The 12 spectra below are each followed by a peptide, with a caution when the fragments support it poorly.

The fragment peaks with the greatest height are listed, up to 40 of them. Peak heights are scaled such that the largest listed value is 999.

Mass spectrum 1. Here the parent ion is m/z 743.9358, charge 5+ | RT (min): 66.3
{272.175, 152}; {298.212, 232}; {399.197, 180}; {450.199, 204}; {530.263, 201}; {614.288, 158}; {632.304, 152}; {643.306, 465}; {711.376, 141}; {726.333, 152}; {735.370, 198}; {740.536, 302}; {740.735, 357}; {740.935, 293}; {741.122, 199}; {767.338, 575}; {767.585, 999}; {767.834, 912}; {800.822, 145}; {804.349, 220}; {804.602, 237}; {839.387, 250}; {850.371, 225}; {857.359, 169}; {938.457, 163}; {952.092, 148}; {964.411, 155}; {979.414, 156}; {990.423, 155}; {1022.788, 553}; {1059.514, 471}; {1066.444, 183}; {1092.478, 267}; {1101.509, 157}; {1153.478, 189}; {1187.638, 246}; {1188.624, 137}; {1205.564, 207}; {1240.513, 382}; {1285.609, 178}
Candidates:
- QSVTSFPDADAFHHQVHDDDLLSSSEEEC(cam)KD(me)R [less likely, 10%]
- QSVTSFPDADAFHHQVHDDDLLSSSEE(me)EC(cam)KDR [less likely, 10%]
- QSVTSFPDADAFHHQVHDDDLLSSSEEE(me)C(cam)KDR [less likely, 10%]
- QSVTSFPDADAFHHQVHDDDLLSSSEEEC(cam)K(me)DR [less likely, 5%]
- something else [more likely than not, 65%]
The fragments leave the site open.
Measured neutral mass: 3714.643 Da
Peak labels (best match):
{272.175, 152} [unknown]; {298.212, 232} [unknown]; {399.197, 180} [unknown]; {450.199, 204} [unknown]; {530.263, 201} [unknown]; {614.288, 158} [unknown]; {632.304, 152} [b(6)-H2O]; {643.306, 465} [unknown]; {711.376, 141} [unknown]; {726.333, 152} [unknown]; {735.370, 198} [unknown]; {740.536, 302} [unknown]; {740.735, 357} [unknown]; {740.935, 293} [unknown]; {741.122, 199} [unknown]; {767.338, 575} [unknown]; {767.585, 999} [unknown]; {767.834, 912} [unknown]; {800.822, 145} [unknown]; {804.349, 220} [unknown]; {804.602, 237} [unknown]; {839.387, 250} [unknown]; {850.371, 225} [y(6)]; {857.359, 169} [unknown]; {938.457, 163} [unknown]; {952.092, 148} [y(24)+++]; {964.411, 155} [unknown]; {979.414, 156} [y(7)]; {990.423, 155} [y(25)+++]; {1022.788, 553} [unknown]; {1059.514, 471} [unknown]; {1066.444, 183} [y(8)]; {1092.478, 267} [unknown]; {1101.509, 157} [unknown]; {1153.478, 189} [y(9)]; {1187.638, 246} [unknown]; {1188.624, 137} [unknown]; {1205.564, 207} [unknown]; {1240.513, 382} [y(10)]; {1285.609, 178} [unknown]

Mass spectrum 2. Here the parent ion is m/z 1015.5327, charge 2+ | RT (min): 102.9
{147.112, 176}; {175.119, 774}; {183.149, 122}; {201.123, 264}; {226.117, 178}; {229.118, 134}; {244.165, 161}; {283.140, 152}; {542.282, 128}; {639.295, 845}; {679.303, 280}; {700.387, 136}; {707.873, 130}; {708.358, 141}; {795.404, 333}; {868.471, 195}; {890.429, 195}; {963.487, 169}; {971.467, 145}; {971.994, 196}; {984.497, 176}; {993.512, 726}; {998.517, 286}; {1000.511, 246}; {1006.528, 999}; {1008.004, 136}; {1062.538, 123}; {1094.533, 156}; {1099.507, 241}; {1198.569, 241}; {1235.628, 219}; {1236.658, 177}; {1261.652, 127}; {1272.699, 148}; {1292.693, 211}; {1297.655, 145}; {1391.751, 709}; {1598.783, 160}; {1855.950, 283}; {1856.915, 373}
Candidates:
- VTTLSDVVVGLESFIGSER, carrying a sodium ion in place of a proton (+21.982 Da) at an undetermined site [about even, 40%]
- something else [about even, 60%]
Measured neutral mass: 2029.051 Da
Peak labels:
{147.112, 176} [unknown]; {175.119, 774} [y(1)]; {183.149, 122} [unknown]; {201.123, 264} [b(2)]; {226.117, 178} [unknown]; {229.118, 134} [unknown]; {244.165, 161} [unknown]; {283.140, 152} [unknown]; {542.282, 128} [unknown]; {639.295, 845} [b(6)]; {679.303, 280} [unknown]; {700.387, 136} [unknown]; {707.873, 130} [unknown]; {708.358, 141} [y(6)]; {795.404, 333} [y(7)]; {868.471, 195} [unknown]; {890.429, 195} [unknown]; {963.487, 169} [unknown]; {971.467, 145} [unknown]; {971.994, 196} [unknown]; {984.497, 176} [unknown]; {993.512, 726} [b(10)]; {998.517, 286} [unknown]; {1000.511, 246} [unknown]; {1006.528, 999} [precursor-H2O++]; {1008.004, 136} [unknown]; {1062.538, 123} [unknown]; {1094.533, 156} [y(10)]; {1099.507, 241} [unknown]; {1198.569, 241} [unknown]; {1235.628, 219} [b(12)]; {1236.658, 177} [unknown]; {1261.652, 127} [unknown]; {1272.699, 148} [unknown]; {1292.693, 211} [y(12)]; {1297.655, 145} [unknown]; {1391.751, 709} [y(13)]; {1598.783, 160} [y(15)-NH3]; {1855.950, 283} [b(18)]; {1856.915, 373} [unknown]

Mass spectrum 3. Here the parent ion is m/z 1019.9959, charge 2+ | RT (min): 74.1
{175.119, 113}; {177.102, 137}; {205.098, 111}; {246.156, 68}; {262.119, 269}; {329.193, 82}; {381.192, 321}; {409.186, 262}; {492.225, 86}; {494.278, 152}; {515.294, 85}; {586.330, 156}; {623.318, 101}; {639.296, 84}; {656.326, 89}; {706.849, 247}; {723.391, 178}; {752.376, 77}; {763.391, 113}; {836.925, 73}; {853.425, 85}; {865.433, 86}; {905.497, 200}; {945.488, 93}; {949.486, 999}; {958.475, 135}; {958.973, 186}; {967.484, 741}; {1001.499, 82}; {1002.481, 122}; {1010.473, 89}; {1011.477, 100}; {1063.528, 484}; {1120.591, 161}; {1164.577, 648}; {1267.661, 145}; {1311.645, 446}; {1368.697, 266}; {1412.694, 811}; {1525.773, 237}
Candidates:
- GFGFITFTNPEH(cam)ASVAMR [less likely, 20%]
- GFGFITFTNPE(cam)HASVAMR [less likely, 10%]
- GFGFITFTNPEHASVAM(cam)R [less likely, 5%]
- something else [more likely than not, 65%]
The fragments leave the site open.
Measured neutral mass: 2037.977 Da
Peak labels (best match):
{175.119, 113} [y(1)]; {177.102, 137} [a(2)]; {205.098, 111} [b(2)]; {246.156, 68} [unknown]; {262.119, 269} [b(3)]; {329.193, 82} [unknown]; {381.192, 321} [a(4)]; {409.186, 262} [b(4)]; {492.225, 86} [unknown]; {494.278, 152} [unknown]; {515.294, 85} [unknown]; {586.330, 156} [unknown]; {623.318, 101} [b(6)]; {639.296, 84} [unknown]; {656.326, 89} [unknown]; {706.849, 247} [unknown]; {723.391, 178} [unknown]; {752.376, 77} [b(7)-H2O]; {763.391, 113} [unknown]; {836.925, 73} [unknown]; {853.425, 85} [b(8)-H2O]; {865.433, 86} [unknown]; {905.497, 200} [unknown]; {945.488, 93} [unknown]; {949.486, 999} [unknown]; {958.475, 135} [unknown]; {958.973, 186} [unknown]; {967.484, 741} [unknown]; {1001.499, 82} [unknown]; {1002.481, 122} [unknown]; {1010.473, 89} [unknown]; {1011.477, 100} [precursor-NH3++]; {1063.528, 484} [unknown]; {1120.591, 161} [unknown]; {1164.577, 648} [unknown]; {1267.661, 145} [unknown]; {1311.645, 446} [unknown]; {1368.697, 266} [unknown]; {1412.694, 811} [unknown]; {1525.773, 237} [unknown]

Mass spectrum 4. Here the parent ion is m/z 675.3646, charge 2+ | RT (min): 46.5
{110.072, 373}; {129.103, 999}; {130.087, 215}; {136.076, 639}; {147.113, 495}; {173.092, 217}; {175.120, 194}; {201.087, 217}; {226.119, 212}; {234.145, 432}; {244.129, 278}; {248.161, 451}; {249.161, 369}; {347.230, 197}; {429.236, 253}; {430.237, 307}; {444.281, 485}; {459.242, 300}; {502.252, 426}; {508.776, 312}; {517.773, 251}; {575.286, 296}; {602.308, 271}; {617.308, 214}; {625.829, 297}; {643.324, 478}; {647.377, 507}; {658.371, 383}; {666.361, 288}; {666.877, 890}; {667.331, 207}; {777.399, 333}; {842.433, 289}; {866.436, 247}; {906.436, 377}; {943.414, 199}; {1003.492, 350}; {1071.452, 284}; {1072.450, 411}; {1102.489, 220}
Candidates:
- (cam)-VSVADHSLHLSK [less likely, 25%]
- something else [more likely than not, 75%]
Measured neutral mass: 1348.715 Da
Peak labels:
{110.072, 373} [Imm-H]; {129.103, 999} [a(1)]; {130.087, 215} [y(1)-NH3]; {136.076, 639} [unknown]; {147.113, 495} [y(1)]; {173.092, 217} [unknown]; {175.120, 194} [unknown]; {201.087, 217} [unknown]; {226.119, 212} [b(2)-H2O]; {234.145, 432} [y(2)]; {244.129, 278} [b(2)]; {248.161, 451} [unknown]; {249.161, 369} [unknown]; {347.230, 197} [y(3)]; {429.236, 253} [unknown]; {430.237, 307} [unknown]; {444.281, 485} [unknown]; {459.242, 300} [unknown]; {502.252, 426} [b(9)++]; {508.776, 312} [unknown]; {517.773, 251} [unknown]; {575.286, 296} [unknown]; {602.308, 271} [b(11)++]; {617.308, 214} [unknown]; {625.829, 297} [unknown]; {643.324, 478} [unknown]; {647.377, 507} [unknown]; {658.371, 383} [unknown]; {666.361, 288} [precursor-H2O++]; {666.877, 890} [unknown]; {667.331, 207} [unknown]; {777.399, 333} [unknown]; {842.433, 289} [unknown]; {866.436, 247} [b(8)]; {906.436, 377} [unknown]; {943.414, 199} [unknown]; {1003.492, 350} [b(9)]; {1071.452, 284} [unknown]; {1072.450, 411} [unknown]; {1102.489, 220} [unknown]

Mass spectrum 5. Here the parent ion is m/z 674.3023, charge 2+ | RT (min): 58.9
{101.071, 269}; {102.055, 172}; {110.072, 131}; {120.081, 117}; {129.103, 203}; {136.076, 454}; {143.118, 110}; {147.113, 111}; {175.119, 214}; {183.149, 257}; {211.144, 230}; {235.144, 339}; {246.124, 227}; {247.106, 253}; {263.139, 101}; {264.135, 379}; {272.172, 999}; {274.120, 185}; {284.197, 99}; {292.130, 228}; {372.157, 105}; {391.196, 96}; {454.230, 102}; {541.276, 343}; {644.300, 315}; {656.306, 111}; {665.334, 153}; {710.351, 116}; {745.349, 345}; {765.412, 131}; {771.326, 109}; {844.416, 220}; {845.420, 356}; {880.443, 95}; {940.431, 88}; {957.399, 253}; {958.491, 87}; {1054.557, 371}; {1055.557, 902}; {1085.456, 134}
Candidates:
- VYQWDDPD(cam)PR [more likely than not, 70%]
- something else [less likely, 30%]
Measured neutral mass: 1346.590 Da
Peak labels:
{101.071, 269} [Imm-Q]; {102.055, 172} [unknown]; {110.072, 131} [unknown]; {120.081, 117} [unknown]; {129.103, 203} [unknown]; {136.076, 454} [Imm-Y]; {143.118, 110} [unknown]; {147.113, 111} [unknown]; {175.119, 214} [y(1)]; {183.149, 257} [unknown]; {211.144, 230} [unknown]; {235.144, 339} [a(2)]; {246.124, 227} [unknown]; {247.106, 253} [unknown]; {263.139, 101} [b(2)]; {264.135, 379} [unknown]; {272.172, 999} [y(2)]; {274.120, 185} [unknown]; {284.197, 99} [unknown]; {292.130, 228} [unknown]; {372.157, 105} [unknown]; {391.196, 96} [b(3)]; {454.230, 102} [unknown]; {541.276, 343} [y(4)]; {644.300, 315} [unknown]; {656.306, 111} [y(5)]; {665.334, 153} [unknown]; {710.351, 116} [unknown]; {745.349, 345} [unknown]; {765.412, 131} [unknown]; {771.326, 109} [y(6)]; {844.416, 220} [unknown]; {845.420, 356} [unknown]; {880.443, 95} [unknown]; {940.431, 88} [unknown]; {957.399, 253} [y(7)]; {958.491, 87} [unknown]; {1054.557, 371} [unknown]; {1055.557, 902} [unknown]; {1085.456, 134} [y(8)]

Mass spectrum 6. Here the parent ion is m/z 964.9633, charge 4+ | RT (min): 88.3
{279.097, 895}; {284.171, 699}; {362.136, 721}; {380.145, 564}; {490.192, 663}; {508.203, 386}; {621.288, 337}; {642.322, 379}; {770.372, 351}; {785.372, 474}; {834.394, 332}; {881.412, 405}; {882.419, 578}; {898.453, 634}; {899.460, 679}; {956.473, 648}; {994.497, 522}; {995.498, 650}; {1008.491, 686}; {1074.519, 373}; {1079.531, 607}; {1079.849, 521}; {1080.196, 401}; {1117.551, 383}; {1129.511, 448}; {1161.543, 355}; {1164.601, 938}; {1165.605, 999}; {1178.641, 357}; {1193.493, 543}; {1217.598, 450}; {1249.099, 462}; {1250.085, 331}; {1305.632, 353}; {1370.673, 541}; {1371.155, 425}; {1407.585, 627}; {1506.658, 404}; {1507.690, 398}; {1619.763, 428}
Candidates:
- DYTQINVGNLELSANHNILQIVDVC(pam)M(ox)ESEKDHK [less likely, 35%]
- something else [more likely than not, 65%]
Measured neutral mass: 3855.824 Da
Peak labels:
{279.097, 895} [b(2)]; {284.171, 699} [y(2)]; {362.136, 721} [b(3)-H2O]; {380.145, 564} [b(3)]; {490.192, 663} [b(4)-H2O]; {508.203, 386} [b(4)]; {621.288, 337} [b(5)]; {642.322, 379} [unknown]; {770.372, 351} [unknown]; {785.372, 474} [unknown]; {834.394, 332} [b(7)]; {881.412, 405} [unknown]; {882.419, 578} [unknown]; {898.453, 634} [unknown]; {899.460, 679} [unknown]; {956.473, 648} [unknown]; {994.497, 522} [unknown]; {995.498, 650} [unknown]; {1008.491, 686} [y(26)+++]; {1074.519, 373} [unknown]; {1079.531, 607} [y(28)+++]; {1079.849, 521} [unknown]; {1080.196, 401} [unknown]; {1117.551, 383} [unknown]; {1129.511, 448} [unknown]; {1161.543, 355} [y(19)-NH3++]; {1164.601, 938} [unknown]; {1165.605, 999} [unknown]; {1178.641, 357} [unknown]; {1193.493, 543} [y(9)]; {1217.598, 450} [unknown]; {1249.099, 462} [y(21)++]; {1250.085, 331} [unknown]; {1305.632, 353} [y(22)++]; {1370.673, 541} [unknown]; {1371.155, 425} [unknown]; {1407.585, 627} [y(11)]; {1506.658, 404} [y(12)]; {1507.690, 398} [unknown]; {1619.763, 428} [unknown]

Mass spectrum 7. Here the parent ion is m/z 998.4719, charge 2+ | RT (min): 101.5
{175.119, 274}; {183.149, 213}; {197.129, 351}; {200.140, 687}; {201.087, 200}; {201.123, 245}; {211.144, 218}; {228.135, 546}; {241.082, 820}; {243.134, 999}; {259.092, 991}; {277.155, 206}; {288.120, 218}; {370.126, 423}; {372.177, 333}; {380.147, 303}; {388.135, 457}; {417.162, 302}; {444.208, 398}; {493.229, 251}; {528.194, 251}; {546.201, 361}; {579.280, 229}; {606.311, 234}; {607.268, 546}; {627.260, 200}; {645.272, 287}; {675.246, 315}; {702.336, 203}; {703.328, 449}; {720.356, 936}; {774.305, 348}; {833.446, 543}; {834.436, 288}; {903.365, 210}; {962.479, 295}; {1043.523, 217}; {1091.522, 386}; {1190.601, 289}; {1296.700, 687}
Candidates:
- NITDYLIEEVSAEEEEL [almost certain, 99%]
Modifications: none | Precursor error: +4.2 ppm | Bond coverage: 8 of 16 | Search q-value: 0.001 | Protein match: Serrate RNA effector molecule homolog (SRRT, Q9BXP5) | Protein's organism: Homo sapiens | Measured neutral mass: 1994.929 Da | Termini: one end was not made by the enzyme | Order not shown by the fragments: N1-I2, T3-D4, S11-L17
Peak labels:
{175.119, 274} [unknown]; {183.149, 213} [unknown]; {197.129, 351} [unknown]; {200.140, 687} [a(2)]; {201.087, 200} [internal AE]; {201.123, 245} [unknown]; {211.144, 218} [unknown]; {228.135, 546} [b(2)]; {241.082, 820} [internal EE-H2O]; {243.134, 999} [y(2)-H2O]; {259.092, 991} [internal EE]; {277.155, 206} [internal YL]; {288.120, 218} [internal SAE]; {370.126, 423} [internal EEE-H2O]; {372.177, 333} [y(3)-H2O]; {380.147, 303} [internal TDY]; {388.135, 457} [internal EEE]; {417.162, 302} [internal SAEE]; {444.208, 398} [b(4)]; {493.229, 251} [internal ITDY]; {528.194, 251} [unknown]; {546.201, 361} [unknown]; {579.280, 229} [a(5)]; {606.311, 234} [unknown]; {607.268, 546} [b(5)]; {627.260, 200} [unknown]; {645.272, 287} [unknown]; {675.246, 315} [unknown]; {702.336, 203} [b(6)-H2O]; {703.328, 449} [b(6)-NH3]; {720.356, 936} [b(6)]; {774.305, 348} [unknown]; {833.446, 543} [b(7)]; {834.436, 288} [unknown]; {903.365, 210} [unknown]; {962.479, 295} [b(8)]; {1043.523, 217} [unknown]; {1091.522, 386} [b(9)]; {1190.601, 289} [b(10)]; {1296.700, 687} [unknown]

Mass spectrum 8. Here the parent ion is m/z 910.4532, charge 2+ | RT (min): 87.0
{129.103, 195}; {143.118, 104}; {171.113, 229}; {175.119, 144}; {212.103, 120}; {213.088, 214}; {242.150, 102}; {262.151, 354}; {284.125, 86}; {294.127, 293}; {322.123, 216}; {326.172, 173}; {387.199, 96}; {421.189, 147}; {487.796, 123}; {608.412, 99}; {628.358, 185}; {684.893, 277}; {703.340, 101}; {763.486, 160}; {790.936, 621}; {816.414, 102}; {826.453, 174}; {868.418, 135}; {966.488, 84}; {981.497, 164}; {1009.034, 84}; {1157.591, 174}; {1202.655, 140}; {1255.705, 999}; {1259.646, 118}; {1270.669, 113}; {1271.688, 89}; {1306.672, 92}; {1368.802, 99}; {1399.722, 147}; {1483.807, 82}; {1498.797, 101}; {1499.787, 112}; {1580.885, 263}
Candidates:
- (carb)-MFVELNNLLNTTPDR [highly likely, 85%]
- something else [less likely, 15%]
Modifications: carbamylation on the N-terminus | Precursor error: -0.9 ppm | Bond coverage: 8 of 14 | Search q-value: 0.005 | Protein match: Elongator complex protein 6 (ELP6, Q0PNE2) | Protein's organism: Homo sapiens | Measured neutral mass: 1818.892 Da | Order not shown by the fragments: M1-F2, N6-L8, N10-T12, P13-D14
Peak labels:
{129.103, 195} [unknown]; {143.118, 104} [unknown]; {171.113, 229} [unknown]; {175.119, 144} [y(1)]; {212.103, 120} [unknown]; {213.088, 214} [unknown]; {242.150, 102} [unknown]; {262.151, 354} [unknown]; {284.125, 86} [unknown]; {294.127, 293} [a(2)]; {322.123, 216} [b(2)]; {326.172, 173} [unknown]; {387.199, 96} [y(3)]; {421.189, 147} [b(3)]; {487.796, 123} [unknown]; {608.412, 99} [unknown]; {628.358, 185} [unknown]; {684.893, 277} [unknown]; {703.340, 101} [y(6)]; {763.486, 160} [unknown]; {790.936, 621} [unknown]; {816.414, 102} [y(7)]; {826.453, 174} [unknown]; {868.418, 135} [unknown]; {966.488, 84} [unknown]; {981.497, 164} [unknown]; {1009.034, 84} [unknown]; {1157.591, 174} [y(10)]; {1202.655, 140} [unknown]; {1255.705, 999} [unknown]; {1259.646, 118} [unknown]; {1270.669, 113} [y(11)]; {1271.688, 89} [unknown]; {1306.672, 92} [unknown]; {1368.802, 99} [unknown]; {1399.722, 147} [y(12)]; {1483.807, 82} [unknown]; {1498.797, 101} [y(13)]; {1499.787, 112} [y(13) M+1]; {1580.885, 263} [unknown]

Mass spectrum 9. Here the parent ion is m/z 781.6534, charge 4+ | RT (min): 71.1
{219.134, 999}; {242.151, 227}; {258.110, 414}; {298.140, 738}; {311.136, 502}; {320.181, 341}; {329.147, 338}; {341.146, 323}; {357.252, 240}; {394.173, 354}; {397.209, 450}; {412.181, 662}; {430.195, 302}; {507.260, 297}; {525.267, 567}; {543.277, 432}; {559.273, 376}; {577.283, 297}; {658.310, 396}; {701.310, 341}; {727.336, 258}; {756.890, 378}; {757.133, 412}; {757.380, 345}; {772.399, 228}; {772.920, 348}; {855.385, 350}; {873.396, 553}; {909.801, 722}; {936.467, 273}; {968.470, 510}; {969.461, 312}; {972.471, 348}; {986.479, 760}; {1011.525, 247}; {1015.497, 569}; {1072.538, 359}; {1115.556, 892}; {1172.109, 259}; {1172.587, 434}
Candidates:
- VPAEPSSLLSLSASH(cam)NQLSHTDLELHQR [less likely, 20%]
- VPAEPSSLLSLSASHNQLSH(cam)TDLELHQR [less likely, 15%]
- something else [more likely than not, 65%]
The fragments leave the site open.
Measured neutral mass: 3122.584 Da
Peak labels (best match):
{219.134, 999} [unknown]; {242.151, 227} [unknown]; {258.110, 414} [unknown]; {298.140, 738} [unknown]; {311.136, 502} [unknown]; {320.181, 341} [unknown]; {329.147, 338} [unknown]; {341.146, 323} [unknown]; {357.252, 240} [unknown]; {394.173, 354} [unknown]; {397.209, 450} [b(4)]; {412.181, 662} [unknown]; {430.195, 302} [unknown]; {507.260, 297} [unknown]; {525.267, 567} [unknown]; {543.277, 432} [unknown]; {559.273, 376} [unknown]; {577.283, 297} [unknown]; {658.310, 396} [unknown]; {701.310, 341} [unknown]; {727.336, 258} [unknown]; {756.890, 378} [y(27)++++]; {757.133, 412} [unknown]; {757.380, 345} [unknown]; {772.399, 228} [unknown]; {772.920, 348} [unknown]; {855.385, 350} [unknown]; {873.396, 553} [unknown]; {909.801, 722} [y(24)+++]; {936.467, 273} [y(15)++]; {968.470, 510} [unknown]; {969.461, 312} [unknown]; {972.471, 348} [unknown]; {986.479, 760} [unknown]; {1011.525, 247} [y(8)]; {1015.497, 569} [y(17)++]; {1072.538, 359} [unknown]; {1115.556, 892} [y(19)++]; {1172.109, 259} [unknown]; {1172.587, 434} [unknown]

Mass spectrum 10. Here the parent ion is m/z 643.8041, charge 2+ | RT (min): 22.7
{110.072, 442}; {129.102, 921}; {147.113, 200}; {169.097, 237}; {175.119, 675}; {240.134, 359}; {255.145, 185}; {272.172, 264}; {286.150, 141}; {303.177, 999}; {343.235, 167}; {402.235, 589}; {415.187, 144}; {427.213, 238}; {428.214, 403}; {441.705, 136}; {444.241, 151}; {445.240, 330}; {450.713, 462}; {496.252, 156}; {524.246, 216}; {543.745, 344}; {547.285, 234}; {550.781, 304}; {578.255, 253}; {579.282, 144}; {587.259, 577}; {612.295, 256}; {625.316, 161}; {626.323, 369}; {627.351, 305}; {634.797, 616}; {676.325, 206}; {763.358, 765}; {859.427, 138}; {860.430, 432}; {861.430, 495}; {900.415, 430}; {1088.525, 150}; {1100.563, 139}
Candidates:
- LSGEHSESSTPR [almost certain, 99%]
Modifications: none | Precursor error: +2.9 ppm | Bond coverage: 8 of 11 | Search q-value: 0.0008 | Protein match: Pogo transposable element with ZNF domain (POGZ, Q7Z3K3) | Protein's organism: Homo sapiens | Measured neutral mass: 1285.594 Da | Order not shown by the fragments: G3-E4, S8-T10
Peak labels:
{110.072, 442} [Imm-H]; {129.102, 921} [unknown]; {147.113, 200} [unknown]; {169.097, 237} [unknown]; {175.119, 675} [y(1)]; {240.134, 359} [b(3)-H2O]; {255.145, 185} [y(2)-NH3]; {272.172, 264} [y(2)]; {286.150, 141} [unknown]; {303.177, 999} [unknown]; {343.235, 167} [unknown]; {402.235, 589} [unknown]; {415.187, 144} [unknown]; {427.213, 238} [unknown]; {428.214, 403} [unknown]; {441.705, 136} [y(8)-H2O++]; {444.241, 151} [unknown]; {445.240, 330} [unknown]; {450.713, 462} [y(8)++]; {496.252, 156} [a(5)]; {524.246, 216} [b(5)]; {543.745, 344} [y(10)++]; {547.285, 234} [y(5)]; {550.781, 304} [unknown]; {578.255, 253} [y(11)-H2O++]; {579.282, 144} [unknown]; {587.259, 577} [y(11)++]; {612.295, 256} [unknown]; {625.316, 161} [unknown]; {626.323, 369} [unknown]; {627.351, 305} [unknown]; {634.797, 616} [precursor-H2O++]; {676.325, 206} [y(6)]; {763.358, 765} [y(7)]; {859.427, 138} [unknown]; {860.430, 432} [unknown]; {861.430, 495} [unknown]; {900.415, 430} [y(8)]; {1088.525, 150} [unknown]; {1100.563, 139} [unknown]

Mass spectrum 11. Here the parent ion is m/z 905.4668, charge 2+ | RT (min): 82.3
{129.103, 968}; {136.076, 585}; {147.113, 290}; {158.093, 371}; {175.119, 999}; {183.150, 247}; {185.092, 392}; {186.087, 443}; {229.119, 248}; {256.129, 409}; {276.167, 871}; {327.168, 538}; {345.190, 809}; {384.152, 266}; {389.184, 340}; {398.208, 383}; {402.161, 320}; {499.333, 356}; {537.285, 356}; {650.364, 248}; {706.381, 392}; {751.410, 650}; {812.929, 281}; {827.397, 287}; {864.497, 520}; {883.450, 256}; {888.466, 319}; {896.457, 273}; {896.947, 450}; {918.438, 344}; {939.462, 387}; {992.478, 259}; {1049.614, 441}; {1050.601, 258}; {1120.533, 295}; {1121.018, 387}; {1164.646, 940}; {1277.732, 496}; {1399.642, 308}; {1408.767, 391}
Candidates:
- NASEMIDK(cam)LTLTFNR [more likely than not, 75%]
- something else [less likely, 25%]
Measured neutral mass: 1808.919 Da
Peak labels:
{129.103, 968} [unknown]; {136.076, 585} [unknown]; {147.113, 290} [unknown]; {158.093, 371} [a(2)]; {175.119, 999} [y(1)]; {183.150, 247} [unknown]; {185.092, 392} [unknown]; {186.087, 443} [b(2)]; {229.119, 248} [internal ID]; {256.129, 409} [unknown]; {276.167, 871} [unknown]; {327.168, 538} [unknown]; {345.190, 809} [unknown]; {384.152, 266} [b(4)-H2O]; {389.184, 340} [unknown]; {398.208, 383} [unknown]; {402.161, 320} [b(4)]; {499.333, 356} [unknown]; {537.285, 356} [y(4)]; {650.364, 248} [y(5)]; {706.381, 392} [unknown]; {751.410, 650} [y(6)]; {812.929, 281} [y(13)++]; {827.397, 287} [unknown]; {864.497, 520} [y(7)]; {883.450, 256} [unknown]; {888.466, 319} [unknown]; {896.457, 273} [precursor-H2O++]; {896.947, 450} [precursor-NH3++]; {918.438, 344} [unknown]; {939.462, 387} [unknown]; {992.478, 259} [unknown]; {1049.614, 441} [y(8)]; {1050.601, 258} [unknown]; {1120.533, 295} [unknown]; {1121.018, 387} [unknown]; {1164.646, 940} [y(9)]; {1277.732, 496} [y(10)]; {1399.642, 308} [unknown]; {1408.767, 391} [y(11)]

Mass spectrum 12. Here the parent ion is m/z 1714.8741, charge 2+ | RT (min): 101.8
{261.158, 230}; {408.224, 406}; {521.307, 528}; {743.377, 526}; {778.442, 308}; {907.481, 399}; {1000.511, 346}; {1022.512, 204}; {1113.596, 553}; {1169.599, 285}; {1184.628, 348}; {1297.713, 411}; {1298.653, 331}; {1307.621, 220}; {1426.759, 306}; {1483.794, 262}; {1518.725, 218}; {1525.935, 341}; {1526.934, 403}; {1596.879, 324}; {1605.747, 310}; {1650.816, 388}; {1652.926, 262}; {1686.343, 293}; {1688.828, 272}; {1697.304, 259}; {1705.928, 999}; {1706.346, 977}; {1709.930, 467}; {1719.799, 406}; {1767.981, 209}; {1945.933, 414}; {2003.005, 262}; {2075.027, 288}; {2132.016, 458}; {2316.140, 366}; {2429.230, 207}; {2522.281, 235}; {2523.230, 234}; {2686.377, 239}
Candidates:
- KPPTFGDASVIALE(cam)LLNSGYEFDEGSIIFNK [more likely than not, 70%]
- something else [less likely, 30%]
Measured neutral mass: 3427.734 Da
Peak labels:
{261.158, 230} [y(2)]; {408.224, 406} [y(3)]; {521.307, 528} [y(4)]; {743.377, 526} [b(7)]; {778.442, 308} [y(7)]; {907.481, 399} [y(8)]; {1000.511, 346} [b(10)]; {1022.512, 204} [y(9)]; {1113.596, 553} [b(11)]; {1169.599, 285} [y(10)]; {1184.628, 348} [b(12)]; {1297.713, 411} [b(13)]; {1298.653, 331} [unknown]; {1307.621, 220} [unknown]; {1426.759, 306} [unknown]; {1483.794, 262} [b(14)]; {1518.725, 218} [y(13)]; {1525.935, 341} [unknown]; {1526.934, 403} [unknown]; {1596.879, 324} [b(15)]; {1605.747, 310} [y(14)]; {1650.816, 388} [y(30)++]; {1652.926, 262} [unknown]; {1686.343, 293} [unknown]; {1688.828, 272} [unknown]; {1697.304, 259} [unknown]; {1705.928, 999} [unknown]; {1706.346, 977} [precursor-NH3++]; {1709.930, 467} [b(16)]; {1719.799, 406} [y(15)]; {1767.981, 209} [unknown]; {1945.933, 414} [y(17)]; {2003.005, 262} [unknown]; {2075.027, 288} [unknown]; {2132.016, 458} [y(18)]; {2316.140, 366} [y(20)]; {2429.230, 207} [y(21)]; {2522.281, 235} [b(23)]; {2523.230, 234} [unknown]; {2686.377, 239} [y(24)]

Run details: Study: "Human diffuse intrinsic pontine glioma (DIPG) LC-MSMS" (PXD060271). Sample: Homo sapiens. Recorded for this sample: material: cells; extract: anti-Flag immunoprecipitation. Enzymatic digestion was performed using trypsin. Instrument: Q Exactive HF (fragmentation by HCD).